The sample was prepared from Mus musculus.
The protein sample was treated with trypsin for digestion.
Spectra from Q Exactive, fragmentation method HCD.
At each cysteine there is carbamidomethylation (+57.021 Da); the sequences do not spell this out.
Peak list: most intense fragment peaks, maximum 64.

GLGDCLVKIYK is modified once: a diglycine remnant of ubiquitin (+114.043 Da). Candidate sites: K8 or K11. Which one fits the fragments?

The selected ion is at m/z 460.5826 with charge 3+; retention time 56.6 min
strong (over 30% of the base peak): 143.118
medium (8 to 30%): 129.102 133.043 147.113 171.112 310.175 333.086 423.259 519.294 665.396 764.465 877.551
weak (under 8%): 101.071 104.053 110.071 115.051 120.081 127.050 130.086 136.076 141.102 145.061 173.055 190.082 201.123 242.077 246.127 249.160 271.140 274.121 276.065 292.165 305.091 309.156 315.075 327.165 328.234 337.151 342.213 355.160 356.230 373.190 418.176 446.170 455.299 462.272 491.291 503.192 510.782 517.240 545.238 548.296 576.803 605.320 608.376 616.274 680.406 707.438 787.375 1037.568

Assigned site K8: GLGDCLVK(+114.04)IYK. Looking at y1 at 147.113, y2 at 310.175 and y3 at 423.259, the match is with K8, not with K11.

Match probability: 0.99
Peak annotations:
129.102	y1-H2O
130.086	y1-NH3
133.043	immonium C(cam)
136.076	immonium Y
143.118	a2
145.061	int. GD-CO
147.113	y1
171.112	b2
173.055	int. GD
246.127	int. CL-CO
274.121	int. CL
276.065	int. DC
292.165	y2-H2O
310.175	y2
328.234	int. K(+114.04)I-CO
333.086	int. GDC
342.213	int. VK(+114.04)
356.230	int. K(+114.04)I
373.190	int. CLV
423.259	y3
446.170	int. LGDC
455.299	int. LVK(+114.04)
503.192	b5
510.782	y7-NH3^2+
519.294	y7^2+
576.803	y8^2+
605.320	y9^2+
616.274	b6
665.396	y4
764.465	y5
877.551	y6